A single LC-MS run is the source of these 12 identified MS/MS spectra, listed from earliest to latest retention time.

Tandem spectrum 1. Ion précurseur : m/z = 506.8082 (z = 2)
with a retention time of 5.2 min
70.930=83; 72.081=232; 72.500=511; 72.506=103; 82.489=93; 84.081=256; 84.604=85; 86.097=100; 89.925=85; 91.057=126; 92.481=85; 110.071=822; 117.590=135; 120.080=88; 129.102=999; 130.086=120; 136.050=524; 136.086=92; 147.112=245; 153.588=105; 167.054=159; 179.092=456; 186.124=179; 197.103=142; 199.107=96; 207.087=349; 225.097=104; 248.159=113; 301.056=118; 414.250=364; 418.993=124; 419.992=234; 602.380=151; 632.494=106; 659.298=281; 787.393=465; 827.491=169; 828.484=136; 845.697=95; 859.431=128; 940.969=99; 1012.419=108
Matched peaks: 147.11 is y1 +K, 248.16 is y2 +T, 602.38 is y6, 827.49 is y8 +PQ, 414.25 is y8(2+), 186.12 is b2 +GK, 129.10 is y1-H2O, 130.09 is y1-NH3, 72.08 is immonium V, 84.08 is immonium K-NH3
Proposed sequence: GKPQGVVVTK, 90%
Elemental formula: C45H81N13O13 | Theoretical neutral mass: 1011.6077 Da | Error: -5.8 ppm | Bond coverage: 4 of 9

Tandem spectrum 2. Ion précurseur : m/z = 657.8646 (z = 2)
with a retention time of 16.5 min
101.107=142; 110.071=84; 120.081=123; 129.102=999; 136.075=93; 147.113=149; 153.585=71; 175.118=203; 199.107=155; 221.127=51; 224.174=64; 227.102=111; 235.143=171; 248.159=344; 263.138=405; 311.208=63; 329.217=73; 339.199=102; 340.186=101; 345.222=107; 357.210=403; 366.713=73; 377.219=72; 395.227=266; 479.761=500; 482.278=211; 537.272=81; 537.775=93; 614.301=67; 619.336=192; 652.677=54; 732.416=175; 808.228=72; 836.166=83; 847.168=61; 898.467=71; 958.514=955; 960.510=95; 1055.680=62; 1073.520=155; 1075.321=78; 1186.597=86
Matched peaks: 175.12 is y1 +R, 345.22 is y3 +GL, 482.28 is y4 +H, 619.34 is y5 +H, 732.42 is y6 +I, 366.71 is y6(2+), 958.51 is y8 +PE, 479.76 is y8(2+), 537.27 is y9(2+) +D, 357.21 is b3 +KLD, 224.17 is b2-H2O, 339.20 is b3-H2O, 340.19 is b3-NH3, 101.11 is a1, 329.22 is a3, 199.11 is PE-CO internal, 227.10 is PE internal, 614.30 is PEIHH internal, 110.07 is immonium H, 537.78 is y9(2+) iso1
Proposed sequence: KLDPEIHHGLR, 99%
Elemental formula: C58H95N19O16 | Theoretical neutral mass: 1313.7204 Da | Error: -4.4 ppm | Bond coverage: 7 of 10

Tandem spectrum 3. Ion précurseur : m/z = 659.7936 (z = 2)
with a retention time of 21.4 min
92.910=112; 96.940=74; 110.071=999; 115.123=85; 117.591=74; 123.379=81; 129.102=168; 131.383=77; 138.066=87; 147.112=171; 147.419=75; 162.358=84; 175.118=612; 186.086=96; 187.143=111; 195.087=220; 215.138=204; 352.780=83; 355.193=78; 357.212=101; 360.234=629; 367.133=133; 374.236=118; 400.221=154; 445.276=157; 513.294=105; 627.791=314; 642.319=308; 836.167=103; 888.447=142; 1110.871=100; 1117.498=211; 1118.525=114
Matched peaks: 175.12 is y1 +R, 195.09 is b2 +HG, 367.13 is b4 +GD, 642.32 is y6-CH4SO, 110.07 is immonium H
Proposed sequence: HGGDFVM[Oxidation]ATPDR, 90%
Elemental formula: C55H83N17O19S | Theoretical neutral mass: 1317.5772 Da | Error: -3.4 ppm | Bond coverage: 3 of 11

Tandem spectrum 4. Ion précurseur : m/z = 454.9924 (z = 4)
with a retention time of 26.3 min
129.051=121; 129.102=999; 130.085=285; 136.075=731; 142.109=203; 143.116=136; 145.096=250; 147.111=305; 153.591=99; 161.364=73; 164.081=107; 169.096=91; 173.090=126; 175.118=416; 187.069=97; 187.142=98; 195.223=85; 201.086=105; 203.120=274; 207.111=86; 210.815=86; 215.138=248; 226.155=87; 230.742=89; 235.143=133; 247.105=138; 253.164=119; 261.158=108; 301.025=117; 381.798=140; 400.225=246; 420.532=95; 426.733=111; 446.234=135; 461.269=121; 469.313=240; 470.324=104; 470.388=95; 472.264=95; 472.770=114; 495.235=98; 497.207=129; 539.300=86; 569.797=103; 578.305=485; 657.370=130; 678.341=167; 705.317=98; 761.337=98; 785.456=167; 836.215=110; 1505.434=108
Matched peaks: 175.12 is y1 +R, 400.23 is y3 +PQ, 657.37 is y5 +EK, 785.46 is y6 +K, 472.26 is y8(2+) +SA, 578.31 is y10(2+) +PD, 173.09 is b2 +TA, 569.80 is y10-NH3(2+), 145.10 is a2, 136.08 is immonium Y, 472.77 is y8(2+) iso1
Proposed sequence: TAGGIYVPDSAKEKPQR, 90%
Elemental formula: C79H129N23O26 | Theoretical neutral mass: 1815.9479 Da | Error: -4.1 ppm | Bond coverage: 7 of 16

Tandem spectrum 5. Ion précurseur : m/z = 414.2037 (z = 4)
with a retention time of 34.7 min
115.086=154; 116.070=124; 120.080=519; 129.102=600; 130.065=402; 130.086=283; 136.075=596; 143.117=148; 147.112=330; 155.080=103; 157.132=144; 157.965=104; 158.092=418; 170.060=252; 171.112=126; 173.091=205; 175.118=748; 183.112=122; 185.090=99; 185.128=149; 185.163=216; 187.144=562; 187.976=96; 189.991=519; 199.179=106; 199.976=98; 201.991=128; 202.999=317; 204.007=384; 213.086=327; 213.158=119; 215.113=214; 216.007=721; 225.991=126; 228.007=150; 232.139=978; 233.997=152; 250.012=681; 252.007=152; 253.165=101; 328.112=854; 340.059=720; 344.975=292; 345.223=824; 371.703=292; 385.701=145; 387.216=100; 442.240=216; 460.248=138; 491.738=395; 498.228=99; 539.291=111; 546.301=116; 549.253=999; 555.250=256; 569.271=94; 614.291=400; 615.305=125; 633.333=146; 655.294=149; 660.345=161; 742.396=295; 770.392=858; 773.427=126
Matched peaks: 175.12 is y1 +R, 232.14 is y2 +G, 345.22 is y3 +L, 460.25 is y4 +D, 546.30 is b4, 633.33 is b5 +S, 770.39 is b6 +H, 385.70 is b6(2+), 491.74 is b8(2+) +PD, 549.25 is b9(2+) +D, 655.29 is b11(2+) +PD, 158.09 is y1-NH3, 215.11 is y2-NH3, 442.24 is y4-H2O, 539.29 is y5-H2O, 253.17 is b2-NH3, 742.40 is a6, 328.11 is PDD internal, 120.08 is immonium F
Proposed sequence: IRFESHPDDPDLGR, 99%
Elemental formula: C71H108N22O24 | Theoretical neutral mass: 1652.7907 Da | Error: -3.0 ppm | Bond coverage: 9 of 13

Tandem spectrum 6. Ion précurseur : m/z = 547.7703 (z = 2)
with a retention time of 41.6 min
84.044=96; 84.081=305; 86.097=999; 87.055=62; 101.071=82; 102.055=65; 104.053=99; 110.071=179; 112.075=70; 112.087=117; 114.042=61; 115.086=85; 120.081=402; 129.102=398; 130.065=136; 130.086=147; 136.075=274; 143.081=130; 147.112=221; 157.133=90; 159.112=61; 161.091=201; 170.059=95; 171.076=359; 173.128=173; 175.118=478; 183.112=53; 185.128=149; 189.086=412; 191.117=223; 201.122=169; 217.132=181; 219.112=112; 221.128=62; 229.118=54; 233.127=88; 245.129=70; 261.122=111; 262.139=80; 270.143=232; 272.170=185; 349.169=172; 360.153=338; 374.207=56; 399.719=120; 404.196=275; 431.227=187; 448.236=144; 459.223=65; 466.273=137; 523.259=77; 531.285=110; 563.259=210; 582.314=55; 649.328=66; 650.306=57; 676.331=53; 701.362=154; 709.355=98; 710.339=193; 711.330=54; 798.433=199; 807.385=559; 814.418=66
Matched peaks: 147.11 is y1 +K, 262.14 is y2 +D, 349.17 is y3 +S, 448.24 is y4 +V, 563.26 is y5 +D, 710.34 is y6 +F, 807.39 is y7 +P, 404.20 is y7(2+), 189.09 is b2 +TS, 129.10 is y1-H2O, 130.09 is y1-NH3, 171.08 is b2-H2O, 270.14 is b3-H2O, 161.09 is a2, 360.15 is PFD internal, 431.23 is SVPF internal, 459.22 is VPFD internal, 84.08 is immonium K-NH3, 120.08 is immonium F
Proposed sequence: TSVPFDVSDK, 99%
Elemental formula: C48H75N11O18 | Theoretical neutral mass: 1093.5292 Da | Error: -2.8 ppm | Bond coverage: 8 of 9

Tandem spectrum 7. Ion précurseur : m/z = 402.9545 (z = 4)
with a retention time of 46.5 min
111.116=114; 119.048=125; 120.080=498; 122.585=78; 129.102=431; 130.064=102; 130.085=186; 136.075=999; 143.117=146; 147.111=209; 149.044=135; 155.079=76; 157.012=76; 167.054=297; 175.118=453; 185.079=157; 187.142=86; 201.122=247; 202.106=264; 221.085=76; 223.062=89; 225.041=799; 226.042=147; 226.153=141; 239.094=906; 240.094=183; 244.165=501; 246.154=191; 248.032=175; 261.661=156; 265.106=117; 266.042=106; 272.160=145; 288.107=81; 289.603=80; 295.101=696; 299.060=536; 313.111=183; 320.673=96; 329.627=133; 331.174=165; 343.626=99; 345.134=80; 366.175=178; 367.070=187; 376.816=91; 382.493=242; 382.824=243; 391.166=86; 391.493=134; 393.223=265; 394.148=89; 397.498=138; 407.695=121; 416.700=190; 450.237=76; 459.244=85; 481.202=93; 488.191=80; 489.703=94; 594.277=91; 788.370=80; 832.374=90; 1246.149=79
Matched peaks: 147.11 is y1 +K, 244.17 is y2 +P, 122.59 is y2(2+), 481.20 is b4, 594.28 is b5 +L, 366.18 is b6(2+) +H, 832.37 is b7 +T, 416.70 is b7(2+), 129.10 is y1-H2O, 130.09 is y1-NH3, 226.15 is y2-H2O, 407.70 is b7-H2O(2+), 201.12 is a2, 136.08 is immonium Y
Proposed sequence: DLDHLHTIAEGYPK, 90%
Elemental formula: C72H109N19O23 | Theoretical neutral mass: 1607.7944 Da | Error: -3.4 ppm | Bond coverage: 6 of 13

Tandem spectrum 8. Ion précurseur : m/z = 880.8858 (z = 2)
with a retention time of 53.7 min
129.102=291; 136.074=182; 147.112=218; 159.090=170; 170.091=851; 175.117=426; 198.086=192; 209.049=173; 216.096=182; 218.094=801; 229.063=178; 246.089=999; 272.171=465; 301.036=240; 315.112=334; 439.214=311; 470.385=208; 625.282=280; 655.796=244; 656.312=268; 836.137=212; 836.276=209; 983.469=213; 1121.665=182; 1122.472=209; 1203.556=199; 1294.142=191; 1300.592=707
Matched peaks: 147.11 is y1 +K, 439.21 is y3 +YE, 625.28 is y5 +AD, 983.47 is y9, 1203.56 is y11 +GY, 1300.59 is y12 +P, 246.09 is b2 +NM, 129.10 is y1-H2O, 229.06 is b2-NH3, 315.11 is b3-H2O, 218.09 is a2, 198.09 is SQ-H2O internal, 216.10 is SQ internal, 136.07 is immonium Y
Proposed sequence: NMSQPGYTGSLADYEK, 90%
Elemental formula: C75H113N19O28S | Theoretical neutral mass: 1759.7723 Da | Error: -8.7 ppm | Bond coverage: 7 of 15

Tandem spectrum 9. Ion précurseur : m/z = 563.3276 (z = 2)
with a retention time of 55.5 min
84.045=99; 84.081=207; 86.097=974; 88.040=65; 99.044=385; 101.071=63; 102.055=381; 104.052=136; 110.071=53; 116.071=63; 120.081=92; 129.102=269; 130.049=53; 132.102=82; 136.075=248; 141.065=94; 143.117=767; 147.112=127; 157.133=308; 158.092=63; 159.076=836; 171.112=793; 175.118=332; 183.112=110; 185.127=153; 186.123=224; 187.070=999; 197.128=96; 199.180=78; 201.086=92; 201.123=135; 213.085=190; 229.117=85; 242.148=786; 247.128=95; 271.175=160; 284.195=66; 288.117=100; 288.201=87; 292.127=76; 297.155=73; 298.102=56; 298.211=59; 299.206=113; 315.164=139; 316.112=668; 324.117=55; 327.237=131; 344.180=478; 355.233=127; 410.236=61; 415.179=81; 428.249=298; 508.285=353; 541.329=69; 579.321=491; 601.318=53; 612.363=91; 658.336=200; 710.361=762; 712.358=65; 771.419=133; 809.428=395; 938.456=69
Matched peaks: 132.10 is y1 +L, 247.13 is y2 +D, 344.18 is y3 +P, 601.32 is y5 +KE, 658.34 is y6 +G, 771.42 is y7 +I, 171.11 is b2 +AV, 242.15 is b3 +A, 355.23 is b4 +L, 229.12 is y2-H2O, 143.12 is a2, 327.24 is a4, 284.20 is VAL internal, 297.16 is GKE-H2O internal, 298.21 is ALI internal, 299.21 is IGK internal, 315.16 is GKE internal, 428.25 is IGKE internal, 84.05 is immonium E-H2O, 84.08 is immonium K-NH3, 86.10 is immonium L/I, 88.04 is immonium D, 102.06 is immonium E
Proposed sequence: AVALIGKEPDL, 99%
Elemental formula: C51H88N12O16 | Theoretical neutral mass: 1124.6441 Da | Error: -3.1 ppm | Bond coverage: 8 of 10
Looks chimeric with: DAEVMAGYLR [z=2] - 175.12 is y1, 187.07 is b2, 288.20 is y2, 316.11 is b3, 415.18 is b4, 508.29 is y4, 579.32 is y5, 710.36 is y6, 809.43 is y7

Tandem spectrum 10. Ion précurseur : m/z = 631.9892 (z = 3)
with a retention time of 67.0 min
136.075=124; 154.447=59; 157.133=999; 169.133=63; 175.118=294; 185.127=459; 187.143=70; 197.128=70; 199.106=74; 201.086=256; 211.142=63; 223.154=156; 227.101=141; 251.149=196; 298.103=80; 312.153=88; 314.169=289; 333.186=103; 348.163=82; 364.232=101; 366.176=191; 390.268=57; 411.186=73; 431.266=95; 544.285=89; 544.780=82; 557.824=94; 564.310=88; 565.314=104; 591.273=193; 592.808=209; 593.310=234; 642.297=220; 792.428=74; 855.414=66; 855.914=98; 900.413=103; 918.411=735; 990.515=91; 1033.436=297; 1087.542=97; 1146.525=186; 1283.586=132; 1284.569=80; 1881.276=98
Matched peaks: 175.12 is y1 +R, 333.19 is y3 +TG, 591.27 is y5 +EE, 411.19 is y7(2+) +TE, 918.41 is y8 +P, 1033.44 is y9 +D, 1146.53 is y10 +I, 1283.59 is y11 +H, 642.30 is y11(2+), 855.41 is y15(2+), 185.13 is b2 +AL, 431.27 is b8(2+), 900.41 is y8-H2O, 157.13 is a2, 199.11 is PT internal, 201.09 is AE internal, 223.15 is IH-CO internal, 251.15 is IH internal, 314.17 is LAE internal, 364.23 is LIH internal, 366.18 is HID internal, 855.91 is y15(2+) iso1
Proposed sequence: ALAELIHIDPTEEETGR, 99%
Elemental formula: C81H132N22O30 | Theoretical neutral mass: 1892.9480 Da | Error: -1.2 ppm | Bond coverage: 9 of 16

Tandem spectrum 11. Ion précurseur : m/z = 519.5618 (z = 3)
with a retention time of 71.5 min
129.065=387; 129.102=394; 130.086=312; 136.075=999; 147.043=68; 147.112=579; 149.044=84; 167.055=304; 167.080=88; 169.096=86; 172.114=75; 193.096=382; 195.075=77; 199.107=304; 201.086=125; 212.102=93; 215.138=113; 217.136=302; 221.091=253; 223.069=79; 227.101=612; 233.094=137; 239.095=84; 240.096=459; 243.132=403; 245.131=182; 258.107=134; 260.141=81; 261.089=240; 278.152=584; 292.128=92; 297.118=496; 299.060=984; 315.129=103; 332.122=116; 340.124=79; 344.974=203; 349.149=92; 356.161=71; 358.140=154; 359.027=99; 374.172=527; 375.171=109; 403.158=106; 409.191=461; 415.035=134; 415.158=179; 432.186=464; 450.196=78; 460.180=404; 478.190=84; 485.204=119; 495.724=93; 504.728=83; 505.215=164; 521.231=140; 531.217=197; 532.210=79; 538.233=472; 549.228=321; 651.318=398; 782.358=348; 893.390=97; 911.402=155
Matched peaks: 147.11 is y1 +K, 278.15 is y2 +M, 409.19 is y3 +M, 538.23 is y4 +E, 651.32 is y5 +I, 782.36 is y6 +M, 911.40 is y7 +E, 504.73 is y8(2+) +P, 258.11 is b2 +EQ, 315.13 is b3 +G, 478.19 is b4 +Y, 549.23 is b5 +A, 129.10 is y1-H2O, 130.09 is y1-NH3, 260.14 is y2-H2O, 893.39 is y7-H2O, 495.72 is y8-H2O(2+), 240.10 is b2-H2O, 297.12 is b3-H2O, 460.18 is b4-H2O, 531.22 is b5-H2O, 450.20 is a4, 521.23 is a5, 169.10 is AP internal, 193.10 is GY-CO internal, 199.11 is PE-CO internal, 215.14 is IE-CO internal, 217.14 is MI-CO internal, 221.09 is GY internal, 227.10 is PE internal, 233.09 is EM-CO internal, 243.13 is IE internal, 245.13 is MI internal, 261.09 is EM internal, 292.13 is GYA internal, 349.15 is QGY internal, 356.16 is EMI-H2O internal, 358.14 is PEM internal, 374.17 is EMI internal, 505.22 is MIEM internal, 136.08 is immonium Y
Proposed sequence: EQGYAPEMIEMMK, 99%
Elemental formula: C66H105N15O22S3 | Theoretical neutral mass: 1555.6721 Da | Error: -5.5 ppm | Bond coverage: 11 of 12

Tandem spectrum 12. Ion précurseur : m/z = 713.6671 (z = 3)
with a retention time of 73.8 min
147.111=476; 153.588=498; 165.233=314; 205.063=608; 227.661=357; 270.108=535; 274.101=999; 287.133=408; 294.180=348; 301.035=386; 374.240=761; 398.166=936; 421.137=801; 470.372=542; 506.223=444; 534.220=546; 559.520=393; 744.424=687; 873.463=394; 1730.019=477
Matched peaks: 147.11 is y1 +K, 374.24 is y3 +NL, 744.42 is y6 +ELQ, 873.46 is y7 +E, 274.10 is b3 +SEG, 421.14 is b4 +M[Oxidation], 534.22 is b5 +I, 506.22 is a5, 205.06 is GM[Oxidation] internal, 270.11 is PGD internal, 398.17 is PGDQ internal
Proposed sequence: SEGM[Oxidation]IPGDQFSTEELQNLK, 90%
Elemental formula: C90H143N23O35S | Theoretical neutral mass: 2137.9838 Da | Error: -2.0 ppm | Bond coverage: 7 of 18

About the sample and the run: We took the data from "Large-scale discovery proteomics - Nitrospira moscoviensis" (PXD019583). Organism(s): Nitrospira moscoviensis. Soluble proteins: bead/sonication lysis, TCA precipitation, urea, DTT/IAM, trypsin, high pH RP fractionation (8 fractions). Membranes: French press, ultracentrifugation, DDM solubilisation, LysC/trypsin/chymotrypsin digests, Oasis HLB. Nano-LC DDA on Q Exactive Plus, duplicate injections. Sample details: run type: fraction series; strain: M-1; genome: NZ_CP011801.1; material: cells; medium: NOB mineral salts medium with nitrite; setting: membrane bioreactor, steady state; extract: soluble protein fraction, high pH reversed-phase fractionated; fraction: high pH fraction 3. Peptides were generated by digestion with trypsin.